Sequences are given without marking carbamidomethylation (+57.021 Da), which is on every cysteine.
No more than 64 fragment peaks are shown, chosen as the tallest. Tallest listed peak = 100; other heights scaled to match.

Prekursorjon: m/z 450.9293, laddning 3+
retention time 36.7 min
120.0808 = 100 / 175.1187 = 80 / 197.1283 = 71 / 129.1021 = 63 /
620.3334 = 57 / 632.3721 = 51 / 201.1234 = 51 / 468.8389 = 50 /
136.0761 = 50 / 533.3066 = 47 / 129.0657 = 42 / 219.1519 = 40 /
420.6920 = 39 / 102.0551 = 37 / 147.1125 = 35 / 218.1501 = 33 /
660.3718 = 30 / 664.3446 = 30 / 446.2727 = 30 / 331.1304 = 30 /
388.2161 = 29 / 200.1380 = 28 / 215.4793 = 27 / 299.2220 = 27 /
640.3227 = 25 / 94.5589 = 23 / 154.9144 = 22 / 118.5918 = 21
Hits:
- KYGLAVVSSSALR (90%)
Chemical formula: C60H103N17O18
Calculated monoisotopic mass: 1349.7667 Da
Share of listed intensity explained: 27%
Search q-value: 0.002
Organism: Aspergillus brasiliensis
Neutral mass: 1349.766 Da
Ion assignments: 136.0761: immonium Y | 175.1187: y(1) | 446.2727: y(4) | 533.3066: b(5) | 620.3334: y(6) | 632.3721: b(6)

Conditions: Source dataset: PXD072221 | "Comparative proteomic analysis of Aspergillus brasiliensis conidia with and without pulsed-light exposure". Sample species: Aspergillus brasiliensis CBS 101740. Sample details: strain: CBS 101740; material: conidia; treatment: pulsed light; dose: 1.24 J/cm2. Enzyme used for proteolysis: trypsin. Mass spectrometer: Q Exactive HF.